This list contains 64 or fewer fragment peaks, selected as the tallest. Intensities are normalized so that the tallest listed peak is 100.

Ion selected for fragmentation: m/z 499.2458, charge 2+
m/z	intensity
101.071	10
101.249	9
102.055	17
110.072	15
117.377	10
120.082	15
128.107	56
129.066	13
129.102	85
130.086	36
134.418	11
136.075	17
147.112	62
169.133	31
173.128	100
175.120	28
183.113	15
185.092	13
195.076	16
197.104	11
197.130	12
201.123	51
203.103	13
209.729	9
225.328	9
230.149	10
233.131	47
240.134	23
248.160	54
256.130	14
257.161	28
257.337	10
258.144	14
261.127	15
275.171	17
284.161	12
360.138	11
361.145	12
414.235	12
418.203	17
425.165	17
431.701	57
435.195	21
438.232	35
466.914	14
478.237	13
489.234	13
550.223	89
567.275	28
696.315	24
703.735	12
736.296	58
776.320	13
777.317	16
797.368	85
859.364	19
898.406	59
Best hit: VTTEEYQK (99%)
Molecular formula: C43H68N10O17 | Theoretical neutral mass: 996.4764 Da | Precursor error: +0.7 ppm | Backbone bonds with an ion: 7 of 7 | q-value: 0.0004 | Protein: MICOS complex subunit Mic19 (Chchd3, Q9CRB9) | Position in protein: 158-165 | Species: Mus musculus | Order taken from the database: none
Interpreted peaks:
a2 173.128
y6 797.368
y1-H2O 129.102
y1 147.112
y7 898.406
b2 201.123
y1-NH3 130.086
y3 438.232
y2-H2O 257.161
y4 567.275
y5 696.315
imm(E) 102.055
y2 275.171
imm(Y) 136.075
b2-H2O 183.113
y2-NH3 258.144
b3-H2O 284.161
internal-TEE 360.138
imm(Q) 101.071

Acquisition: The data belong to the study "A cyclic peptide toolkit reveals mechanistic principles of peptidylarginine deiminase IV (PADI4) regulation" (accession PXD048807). The biological material was derived from Mus musculus. Sample conditions: strain: E14 mouse embryonic stem cells; material: cell lysate; genotype: stable expression of human PADI4; extract: cyclic peptide pull-down. Proteins were digested with trypsin. How were the spectra acquired? On Q Exactive, using HCD.